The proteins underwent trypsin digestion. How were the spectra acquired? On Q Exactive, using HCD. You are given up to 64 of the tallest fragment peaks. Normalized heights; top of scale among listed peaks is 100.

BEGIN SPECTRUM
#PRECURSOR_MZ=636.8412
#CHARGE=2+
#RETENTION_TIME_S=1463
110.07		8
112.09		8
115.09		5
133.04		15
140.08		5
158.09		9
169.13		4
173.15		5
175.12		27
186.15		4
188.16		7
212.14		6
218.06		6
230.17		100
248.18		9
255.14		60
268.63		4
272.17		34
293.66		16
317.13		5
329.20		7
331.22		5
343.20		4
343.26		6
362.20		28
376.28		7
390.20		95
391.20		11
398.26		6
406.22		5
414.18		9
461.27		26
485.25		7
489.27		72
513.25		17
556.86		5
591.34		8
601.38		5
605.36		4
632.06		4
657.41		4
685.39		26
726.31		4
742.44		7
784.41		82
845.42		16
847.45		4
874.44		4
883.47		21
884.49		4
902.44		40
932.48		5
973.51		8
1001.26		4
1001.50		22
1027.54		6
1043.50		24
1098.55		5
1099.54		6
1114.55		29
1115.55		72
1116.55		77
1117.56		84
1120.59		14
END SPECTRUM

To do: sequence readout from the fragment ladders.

The precursor ion (m/z 636.8412, charge 2+) has a neutral mass of 1271.668 Da.

y-ion series, C-terminus onward, starting at 19.018 (water plus a proton):
y1 175.12: +156.10 = R
y2 272.17: +97.05 = P
y ion 784.41: +512.24 = a stretch of undetermined residues
y ion 883.47: +99.06 = V
From the last y ion up to MH+: 389.21 = C(+57.02) with the terminal +229.16

b series, read from the N-terminus, starting from a proton (1.007):
b1 390.20: +389.19 = C(+57.02) with the terminal +229.16
b2 489.27: +99.07 = V
b4 685.39: +196.12 = a gap, perhaps P + V
b5 845.42: +160.03 = C(+57.02)
b6 902.44: +57.02 = G
b7 1001.50: +99.06 = V
b8 1098.55: +97.05 = P
Step from the last b ion to MH+ less water: 156.11 = R

These singly charged ions give only part of the sequence: (+229.16)-C(+57.02)V[196.12 Da]C(+57.02)GVPR.

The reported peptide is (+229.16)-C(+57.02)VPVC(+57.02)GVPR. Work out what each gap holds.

196.12 Da is PV, whose residues add up to 196.121.
Its calculated mass is 1271.668 Da, and the precursor gives 1271.668.

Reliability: 0.99
Matched peaks: 175.12 = y1 | 272.17 = y2 | 784.41 = y7 | 883.47 = y8 | 390.20 = b1 | 489.27 = b2 | 685.39 = b4 | 845.42 = b5 | 902.44 = b6 | 1001.50 = b7 | 1098.55 = b8 | 158.09 = y1-NH3 | 255.14 = y2-NH3 | 362.20 = a1 | 461.27 = a2 | 973.51 = a7 | 218.06 = internal C(+57.02)G | 317.13 = internal VC(+57.02)G | 414.18 = internal PVC(+57.02)G | 513.25 = internal PVC(+57.02)GV | 112.09 = immonium R-NH3 | 133.04 = immonium C(cam) | 230.17 = intact tag